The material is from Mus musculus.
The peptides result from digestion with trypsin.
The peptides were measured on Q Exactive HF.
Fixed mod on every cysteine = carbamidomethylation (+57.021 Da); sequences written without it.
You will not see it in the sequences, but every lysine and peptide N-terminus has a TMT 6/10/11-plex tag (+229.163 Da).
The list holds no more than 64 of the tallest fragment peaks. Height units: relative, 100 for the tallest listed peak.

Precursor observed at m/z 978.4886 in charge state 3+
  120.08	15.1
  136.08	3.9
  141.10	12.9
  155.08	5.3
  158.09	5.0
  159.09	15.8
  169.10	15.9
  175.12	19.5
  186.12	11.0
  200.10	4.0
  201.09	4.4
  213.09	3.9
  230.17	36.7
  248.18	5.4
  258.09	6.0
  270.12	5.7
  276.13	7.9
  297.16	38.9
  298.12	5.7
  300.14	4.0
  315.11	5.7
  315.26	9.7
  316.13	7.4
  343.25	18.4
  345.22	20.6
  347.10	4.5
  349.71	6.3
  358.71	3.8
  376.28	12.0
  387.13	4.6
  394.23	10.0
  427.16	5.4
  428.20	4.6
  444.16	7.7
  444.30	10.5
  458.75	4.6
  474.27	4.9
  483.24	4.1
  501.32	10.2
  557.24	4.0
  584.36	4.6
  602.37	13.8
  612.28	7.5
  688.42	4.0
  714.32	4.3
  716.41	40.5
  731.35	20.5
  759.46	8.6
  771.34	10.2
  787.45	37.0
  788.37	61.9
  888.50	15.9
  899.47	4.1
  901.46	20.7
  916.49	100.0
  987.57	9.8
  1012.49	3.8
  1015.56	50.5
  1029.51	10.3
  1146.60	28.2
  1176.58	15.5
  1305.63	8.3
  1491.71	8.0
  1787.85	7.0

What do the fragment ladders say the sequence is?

Precursor: m/z 978.4886; charge: 3+; neutral mass: 2932.444 Da.

y series, read from the C-terminus, beginning at water plus a proton (19.018):
y1 175.12: +156.10 = R
y3 345.22: +170.10 = a gap consistent with A + V, or G + L/I
y4 474.27: +129.05 = E
y6 731.35: +257.08 = a gap consistent with C(+57.02) + P
y7 788.37: +57.02 = G
y8 901.46: +113.09 = L/I
y9 1029.51: +128.05 = Q
y10 1176.58: +147.07 = F
y11 1305.63: +129.05 = E
y12 1491.71: +186.08 = W
y? 1787.85: +296.14 = residues left unassigned
Remainder from the last y ion to MH+: 1145.60 = residues left unassigned

With a proton (1.007) as the starting point, the b ladder from the N-terminus reads:
b1 343.25: +342.24 = L/I with the terminal +229.16
b2 444.30: +101.05 = T
b3 501.32: +57.02 = G
b4 602.37: +101.05 = T
b5 716.41: +114.04 = N
b6 787.45: +71.04 = A
b7 916.49: +129.04 = E
b8 1015.56: +99.07 = V
b9 1146.60: +131.04 = M

So far the sequence reads LTGTNAEVM<296.14>WEFQLG<257.08>E<170.10>R, with masses in place of the unread parts. L stands for leucine or isoleucine, which have the same mass.

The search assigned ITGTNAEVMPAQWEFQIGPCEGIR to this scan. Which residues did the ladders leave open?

The gap of 296.14 is PAQ, calculated 296.148.
The gap of 257.08 is PC[+57.0215], calculated 257.083.
The gap of 170.10 is GI, calculated 170.106.
The whole peptide comes to 2932.441 Da, against 2932.444 measured.

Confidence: almost certain
What each peak is:
y1: 175.12
y3: 345.22
y4: 474.27
y6: 731.35
y7: 788.37
y8: 901.46
y9: 1029.51
y10: 1176.58
y11: 1305.63
y12: 1491.71
y15: 1787.85
b1: 343.25
b2: 444.30
b3: 501.32
b4: 602.37
b5: 716.41
b6: 787.45
b7: 916.49
b8: 1015.56
b9: 1146.60
y1-17: 158.09
y6-17: 714.32
y7-17: 771.34
y9-17: 1012.49
b4-18: 584.36
b7-17: 899.47
a1: 315.26
a5: 688.42
a6: 759.46
a7: 888.50
a8: 987.57
int(PA-28): 141.10
int(GP): 155.08
int(PA): 169.10
int(AQ): 200.10
int(AE): 201.09
int(PC): 258.09
int(FQ): 276.13
int(PAQ): 297.16
int(WE-18): 298.12
int(MPA): 300.14
int(GPC): 315.11
int(WE): 316.13
int(CEG): 347.10
int(PCE): 387.13
int(MPAQ): 428.20
int(GPCE): 444.16
int(PAQW): 483.24
int(PCEGI): 557.24
int(PAQWE): 612.28
immonium F: 120.08
immonium W: 159.09
intact tag: 230.17